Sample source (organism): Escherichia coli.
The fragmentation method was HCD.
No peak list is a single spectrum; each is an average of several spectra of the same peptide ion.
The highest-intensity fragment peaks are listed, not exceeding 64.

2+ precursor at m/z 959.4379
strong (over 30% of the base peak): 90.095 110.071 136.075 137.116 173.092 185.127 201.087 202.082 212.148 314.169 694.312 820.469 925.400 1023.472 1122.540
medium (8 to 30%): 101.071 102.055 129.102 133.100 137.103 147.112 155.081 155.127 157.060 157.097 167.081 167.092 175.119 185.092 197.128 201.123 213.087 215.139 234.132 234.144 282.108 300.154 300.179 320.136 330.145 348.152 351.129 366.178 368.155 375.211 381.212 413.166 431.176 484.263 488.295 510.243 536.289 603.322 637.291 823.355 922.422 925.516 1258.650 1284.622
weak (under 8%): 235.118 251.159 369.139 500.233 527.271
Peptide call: (+43.01)-SNPSYK(+43.01)VTVEGHADER(+43.01) 0.60
Fragment assignments:
| m/z | ion |
|---|---|
| 102.055 | imm E |
| 110.071 | imm H |
| 136.075 | imm Y |
| 330.145 | y2-NH3 |